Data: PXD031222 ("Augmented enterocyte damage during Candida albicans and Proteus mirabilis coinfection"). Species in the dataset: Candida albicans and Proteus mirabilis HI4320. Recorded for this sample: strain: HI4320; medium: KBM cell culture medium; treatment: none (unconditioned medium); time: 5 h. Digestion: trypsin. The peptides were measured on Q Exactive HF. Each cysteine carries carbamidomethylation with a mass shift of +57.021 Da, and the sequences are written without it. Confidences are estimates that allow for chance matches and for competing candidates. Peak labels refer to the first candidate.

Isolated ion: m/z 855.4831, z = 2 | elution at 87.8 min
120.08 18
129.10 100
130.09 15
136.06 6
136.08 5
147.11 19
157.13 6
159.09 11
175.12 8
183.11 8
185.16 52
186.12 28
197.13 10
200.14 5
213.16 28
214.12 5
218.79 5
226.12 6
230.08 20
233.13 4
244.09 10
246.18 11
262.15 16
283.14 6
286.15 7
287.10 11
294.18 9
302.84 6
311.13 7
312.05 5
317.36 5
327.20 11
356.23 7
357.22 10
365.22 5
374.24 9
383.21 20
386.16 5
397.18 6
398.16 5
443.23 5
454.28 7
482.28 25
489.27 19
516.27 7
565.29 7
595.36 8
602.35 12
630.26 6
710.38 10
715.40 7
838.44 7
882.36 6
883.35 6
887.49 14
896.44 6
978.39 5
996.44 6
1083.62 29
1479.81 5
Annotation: 147.11: y1 +K, 246.18: y2 +V, 374.24: y3 +Q, 489.27: y4 +D, 602.35: y5 +I, 887.49: y7 +WV, 1083.62: y9 +PV, 213.16: b2 +LV, 327.20: b3 +N, 129.10: y1-H2O, 130.09: y1-NH3, 356.23: y3-H2O, 357.22: y3-NH3, 185.16: a2, 287.10: int NDG, 383.21: int PVW, 482.28: int PVWV, 595.36: int PVWVI, 710.38: int PVWVID, 159.09: imm(W)
Likeliest peptide: LVNDGKPVWVIDQVK - 0.99
Molecular formula: C79H128N20O22; Precursor error: +0.3 ppm; Share of listed intensity explained: 58%; Cleavages seen: 9 of 14; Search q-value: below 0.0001; Protein's organism: Proteus mirabilis; Neutral mass: 1708.952 Da; Order not fixed by the main ion series: L1-V2, D4-K6, P7-V8, W9-V10